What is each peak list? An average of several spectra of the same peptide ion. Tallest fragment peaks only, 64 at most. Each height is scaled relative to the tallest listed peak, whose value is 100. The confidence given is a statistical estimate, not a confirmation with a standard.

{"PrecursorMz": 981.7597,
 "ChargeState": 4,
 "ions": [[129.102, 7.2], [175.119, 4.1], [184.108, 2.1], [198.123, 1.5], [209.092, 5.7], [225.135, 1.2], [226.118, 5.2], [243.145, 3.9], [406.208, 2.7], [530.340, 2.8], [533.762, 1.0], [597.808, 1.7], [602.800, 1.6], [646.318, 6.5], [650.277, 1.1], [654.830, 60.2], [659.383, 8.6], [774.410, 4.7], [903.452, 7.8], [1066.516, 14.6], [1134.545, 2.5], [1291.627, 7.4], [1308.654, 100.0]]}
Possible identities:
- LLGERGNLEGELKSMQDLVEDFKKKYEDEINKR [low, 60%]
Fragment matches:
- 175.119: y(1)
- 530.340: y(4)
- 533.762: y(8)++
- 597.808: y(9)++
- 659.383: y(5)
- 774.410: y(6)
- 903.452: y(7)
- 1066.516: y(8)

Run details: The sample was taken from Homo sapiens. Ion dissociation was performed by HCD.